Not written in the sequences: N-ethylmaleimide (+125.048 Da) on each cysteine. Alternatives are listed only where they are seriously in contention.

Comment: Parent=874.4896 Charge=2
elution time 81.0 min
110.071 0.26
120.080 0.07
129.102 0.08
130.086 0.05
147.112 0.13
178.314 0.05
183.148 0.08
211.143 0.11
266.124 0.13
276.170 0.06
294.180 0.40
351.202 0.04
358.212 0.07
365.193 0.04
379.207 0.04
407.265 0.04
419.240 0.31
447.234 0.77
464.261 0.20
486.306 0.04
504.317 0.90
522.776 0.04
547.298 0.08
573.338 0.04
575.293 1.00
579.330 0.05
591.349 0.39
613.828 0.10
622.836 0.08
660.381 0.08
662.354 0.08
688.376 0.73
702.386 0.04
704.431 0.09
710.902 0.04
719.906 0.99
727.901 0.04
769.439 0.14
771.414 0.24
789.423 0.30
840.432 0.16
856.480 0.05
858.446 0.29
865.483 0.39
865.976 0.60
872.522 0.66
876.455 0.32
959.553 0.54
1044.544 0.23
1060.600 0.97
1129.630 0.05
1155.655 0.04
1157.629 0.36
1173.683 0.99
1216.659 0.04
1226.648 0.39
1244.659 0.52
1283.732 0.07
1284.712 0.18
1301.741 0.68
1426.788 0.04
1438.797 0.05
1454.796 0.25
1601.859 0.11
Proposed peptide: (pyro)-QVVHQLTSPALSPLFK
Match confidence: confident, 99%
Molecular formula: C82H130N20O22
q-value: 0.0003
Neutral mass: 1746.965 Da
Order taken from the database: Q1-V2, P9-A10
Assignments:
| m/z | ion |
|---|---|
| 110.071 | imm. H |
| 120.080 | imm. F |
| 129.102 | y1-H2O |
| 130.086 | y1-NH3 |
| 147.112 | y1 |
| 183.148 | int PL-CO |
| 211.143 | int PL |
| 266.124 | int HQ |
| 276.170 | y2-H2O |
| 294.180 | y2 |
| 358.212 | int PLF |
| 365.193 | int VHQ |
| 379.207 | int HQL |
| 407.265 | y3 |
| 419.240 | a4 |
| 447.234 | b4 |
| 464.261 | int VVHQ |
| 486.306 | y4-H2O |
| 504.317 | y4 |
| 522.776 | b10²⁺ |
| 547.298 | a5 |
| 573.338 | y5-H2O |
| 575.293 | b5 |
| 591.349 | y5 |
| 613.828 | b12-H2O²⁺ |
| 622.836 | b12²⁺ |
| 660.381 | a6 |
| 662.354 | b13-H2O²⁺ |
| 688.376 | b6 |
| 704.431 | y6 |
| 710.902 | y13-H2O²⁺ |
| 719.906 | y13²⁺ |
| 727.901 | b14²⁺ |
| 769.439 | y14²⁺ |
| 771.414 | b7-H2O |
| 789.423 | b7 |
| 858.446 | b8-H2O |
| 865.483 | precursor-H2O²⁺ |
| 865.976 | precursor-NH3²⁺ |
| 872.522 | y8 |
| 876.455 | b8 |
| 959.553 | y9 |
| 1044.544 | b10 |
| 1060.600 | y10 |
| 1129.630 | a11 |
| 1157.629 | b11 |
| 1173.683 | y11 |
| 1216.659 | a12 |
| 1226.648 | b12-H2O |
| 1244.659 | b12 |
| 1283.732 | y12-H2O |
| 1284.712 | y12-NH3 |
| 1301.741 | y12 |
| 1438.797 | y13 |
| 1454.796 | b14 |
| 1601.859 | b15 |

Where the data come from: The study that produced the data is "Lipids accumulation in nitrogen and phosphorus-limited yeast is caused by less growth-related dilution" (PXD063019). The study's record names Yarrowia lipolytica and Rhodotorula toruloides. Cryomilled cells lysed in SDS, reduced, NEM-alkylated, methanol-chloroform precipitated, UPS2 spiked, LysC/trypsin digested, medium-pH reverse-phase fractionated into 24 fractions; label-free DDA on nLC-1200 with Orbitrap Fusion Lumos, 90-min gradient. The protease used was trypsin. Acquired with HCD fragmentation.